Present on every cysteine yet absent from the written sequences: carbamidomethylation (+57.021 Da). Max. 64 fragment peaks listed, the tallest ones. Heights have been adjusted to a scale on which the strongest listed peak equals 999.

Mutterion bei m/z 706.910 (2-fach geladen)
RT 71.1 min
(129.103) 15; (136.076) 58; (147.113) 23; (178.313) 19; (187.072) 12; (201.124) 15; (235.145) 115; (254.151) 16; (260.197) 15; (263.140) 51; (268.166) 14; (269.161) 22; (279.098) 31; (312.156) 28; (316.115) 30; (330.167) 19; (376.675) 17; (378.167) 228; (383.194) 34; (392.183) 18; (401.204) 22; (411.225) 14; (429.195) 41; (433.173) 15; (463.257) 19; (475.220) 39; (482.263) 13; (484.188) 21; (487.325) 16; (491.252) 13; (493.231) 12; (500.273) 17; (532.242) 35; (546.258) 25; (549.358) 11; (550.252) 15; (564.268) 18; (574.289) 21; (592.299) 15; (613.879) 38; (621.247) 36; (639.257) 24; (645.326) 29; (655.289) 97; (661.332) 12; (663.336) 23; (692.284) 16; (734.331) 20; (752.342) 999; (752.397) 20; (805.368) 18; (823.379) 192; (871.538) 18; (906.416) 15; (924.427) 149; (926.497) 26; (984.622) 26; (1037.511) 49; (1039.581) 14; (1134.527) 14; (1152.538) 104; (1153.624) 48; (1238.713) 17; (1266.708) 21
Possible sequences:
1. ADEIIIRDLNIK - 0.90
Molecular formula: C62H109N17O20
Explained intensity: 12%
Bond coverage: 8 of 11
Species: Homo sapiens
Specificity: one end was not made by the enzyme
Residues whose order the peaks leave open: A1-D2, I6-D8
Annotation:
(129.103) 15 "y1-H2O"; (136.076) 58 "unassigned"; (147.113) 23 "y1"; (178.313) 19 "unassigned"; (187.072) 12 "b2"; (201.124) 15 "unassigned"; (235.145) 115 "unassigned"; (254.151) 16 "unassigned"; (260.197) 15 "y2"; (263.140) 51 "unassigned"; (268.166) 14 "unassigned"; (269.161) 22 "unassigned"; (279.098) 31 "unassigned"; (312.156) 28 "unassigned"; (316.115) 30 "b3"; (330.167) 19 "unassigned"; (376.675) 17 "unassigned"; (378.167) 228 "unassigned"; (383.194) 34 "unassigned"; (392.183) 18 "unassigned"; (401.204) 22 "a4"; (411.225) 14 "unassigned"; (429.195) 41 "b4"; (433.173) 15 "unassigned"; (463.257) 19 "unassigned"; (475.220) 39 "unassigned"; (482.263) 13 "unassigned"; (484.188) 21 "unassigned"; (487.325) 16 "y4"; (491.252) 13 "unassigned"; (493.231) 12 "unassigned"; (500.273) 17 "unassigned"; (532.242) 35 "unassigned"; (546.258) 25 "unassigned"; (549.358) 11 "y9++"; (550.252) 15 "unassigned"; (564.268) 18 "unassigned"; (574.289) 21 "unassigned"; (592.299) 15 "unassigned"; (613.879) 38 "y10++"; (621.247) 36 "unassigned"; (639.257) 24 "unassigned"; (645.326) 29 "unassigned"; (655.289) 97 "unassigned"; (661.332) 12 "unassigned"; (663.336) 23 "unassigned"; (692.284) 16 "unassigned"; (734.331) 20 "unassigned"; (752.342) 999 "unassigned"; (752.397) 20 "unassigned"; (805.368) 18 "unassigned"; (823.379) 192 "unassigned"; (871.538) 18 "y7"; (906.416) 15 "unassigned"; (924.427) 149 "unassigned"; (926.497) 26 "b8"; (984.622) 26 "y8"; (1037.511) 49 "unassigned"; (1039.581) 14 "b9"; (1134.527) 14 "unassigned"; (1152.538) 104 "unassigned"; (1153.624) 48 "b10"; (1238.713) 17 "a11"; (1266.708) 21 "b11"

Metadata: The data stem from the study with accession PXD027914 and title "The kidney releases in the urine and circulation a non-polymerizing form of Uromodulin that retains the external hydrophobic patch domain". Taxon: Homo sapiens. The sample: method: Orbitrap Fusion Lumos, chymotrypsin digest, EThcD. enzyme=chymotrypsin. Frag. method: HCD.